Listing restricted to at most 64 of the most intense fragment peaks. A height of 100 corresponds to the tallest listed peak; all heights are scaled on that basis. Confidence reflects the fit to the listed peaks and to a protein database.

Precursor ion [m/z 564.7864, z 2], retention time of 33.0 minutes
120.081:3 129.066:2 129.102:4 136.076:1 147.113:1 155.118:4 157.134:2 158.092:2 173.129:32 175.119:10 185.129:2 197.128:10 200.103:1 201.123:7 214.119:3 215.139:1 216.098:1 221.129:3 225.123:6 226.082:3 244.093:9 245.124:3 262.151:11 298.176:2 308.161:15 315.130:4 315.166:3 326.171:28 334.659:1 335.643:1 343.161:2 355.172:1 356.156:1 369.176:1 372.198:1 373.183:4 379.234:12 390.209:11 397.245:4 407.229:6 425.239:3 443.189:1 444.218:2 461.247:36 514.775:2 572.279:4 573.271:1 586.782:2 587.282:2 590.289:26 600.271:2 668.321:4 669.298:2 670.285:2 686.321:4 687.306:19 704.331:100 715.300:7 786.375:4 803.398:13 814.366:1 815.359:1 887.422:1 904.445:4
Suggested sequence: (-17.03)-QITVNEAQSR [very strong]
Molecular formula: C46H77N15O18; Calculated monoisotopic mass: 1127.5571 Da; Explained intensity: 87%; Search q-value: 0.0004; Measured neutral mass: 1127.558 Da; Order not fixed by the main ion series: Q1-I2
Fragment annotation: 158.092: y_1-NH3; 173.129: int(TV-CO); 175.119: y_1; 197.128: a_2; 200.103: int(AQ); 201.123: int(TV); 214.119: int(VN); 215.139: int(IT); 216.098: int(QS); 225.123: b_2; 226.082: int(NE-H2O); 244.093: int(NE); 245.124: y_2-NH3; 262.151: y_2; 298.176: a_3; 308.161: b_3-H2O; 315.130: int(NEA); 315.166: int(TVN); 326.171: b_3; 343.161: int(VNE); 372.198: y_3-H2O; 373.183: y_3-NH3; 390.209: y_3; 397.245: a_4; 407.229: b_4-H2O; 425.239: b_4; 443.189: int(NEAQ); 444.218: y_4-NH3; 461.247: y_4; 572.279: y_5-H2O; 590.289: y_5; 668.321: b_6; 686.321: y_6-H2O; 687.306: y_6-NH3; 704.331: y_6; 786.375: y_7-NH3; 803.398: y_7; 887.422: y_8-NH3; 904.445: y_8

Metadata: For digestion, trypsin was used. Instrument used: Orbitrap Fusion. Fragmentation used: HCD.